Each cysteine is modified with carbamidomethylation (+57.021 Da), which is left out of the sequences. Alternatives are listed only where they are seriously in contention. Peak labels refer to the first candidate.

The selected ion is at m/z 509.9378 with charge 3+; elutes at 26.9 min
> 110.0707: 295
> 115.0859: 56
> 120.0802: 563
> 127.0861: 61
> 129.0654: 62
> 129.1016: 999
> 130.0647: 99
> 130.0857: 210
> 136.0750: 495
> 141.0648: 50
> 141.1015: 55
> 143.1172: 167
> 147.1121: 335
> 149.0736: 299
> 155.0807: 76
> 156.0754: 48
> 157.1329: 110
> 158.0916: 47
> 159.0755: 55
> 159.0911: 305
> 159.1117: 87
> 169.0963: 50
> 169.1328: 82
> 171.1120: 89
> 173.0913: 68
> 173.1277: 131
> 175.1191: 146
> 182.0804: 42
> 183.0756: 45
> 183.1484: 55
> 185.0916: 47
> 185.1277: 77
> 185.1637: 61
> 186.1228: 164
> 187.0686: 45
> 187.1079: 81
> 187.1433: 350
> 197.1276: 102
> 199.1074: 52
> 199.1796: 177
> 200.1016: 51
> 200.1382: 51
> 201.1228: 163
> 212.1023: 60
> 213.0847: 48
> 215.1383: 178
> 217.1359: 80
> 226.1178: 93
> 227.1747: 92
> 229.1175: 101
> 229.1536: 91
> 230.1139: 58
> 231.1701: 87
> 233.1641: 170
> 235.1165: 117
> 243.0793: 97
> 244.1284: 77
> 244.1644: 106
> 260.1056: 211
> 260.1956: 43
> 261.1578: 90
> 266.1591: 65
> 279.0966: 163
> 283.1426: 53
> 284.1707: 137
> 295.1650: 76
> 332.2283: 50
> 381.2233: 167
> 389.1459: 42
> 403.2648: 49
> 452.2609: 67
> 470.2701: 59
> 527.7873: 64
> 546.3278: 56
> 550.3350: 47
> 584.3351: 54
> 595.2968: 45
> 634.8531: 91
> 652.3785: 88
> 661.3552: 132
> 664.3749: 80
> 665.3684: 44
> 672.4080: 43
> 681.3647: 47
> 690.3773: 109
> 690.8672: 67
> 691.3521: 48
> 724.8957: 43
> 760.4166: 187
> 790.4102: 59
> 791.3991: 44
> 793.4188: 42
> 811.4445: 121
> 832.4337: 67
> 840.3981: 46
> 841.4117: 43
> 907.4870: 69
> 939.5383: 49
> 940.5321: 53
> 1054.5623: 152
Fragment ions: 147.1121 -> y1, 332.2283 -> y3, 403.2648 -> y4, 550.3350 -> y5, 664.3749 -> y6, 811.4445 -> y7, 939.5383 -> y8, 470.2701 -> y8++, 1054.5623 -> y9, 527.7873 -> y9++, 584.3351 -> y10++, 634.8531 -> y11++, 260.1056 -> b2, 691.3521 -> b12++, 129.1016 -> y1-H2O, 130.0857 -> y1-NH3, 243.0793 -> b2-NH3, 120.0802 -> F immonium
Sequence: MQTIDKFNFAGKK
Match probability: 99%
Modifications: none; Chemical formula: C69H110N18O19S; Explained intensity: 29%; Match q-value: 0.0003; Measured neutral mass: 1526.792 Da; Residues whose order the peaks leave open: M1-Q2, G11-K12

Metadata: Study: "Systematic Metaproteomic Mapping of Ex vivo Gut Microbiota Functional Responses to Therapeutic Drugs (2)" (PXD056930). The sample: organism: human gut metagenome; material: feces (ex vivo cultured gut microbiota). Cleaved with trypsin. These are HCD spectra acquired on Orbitrap Exploris 480.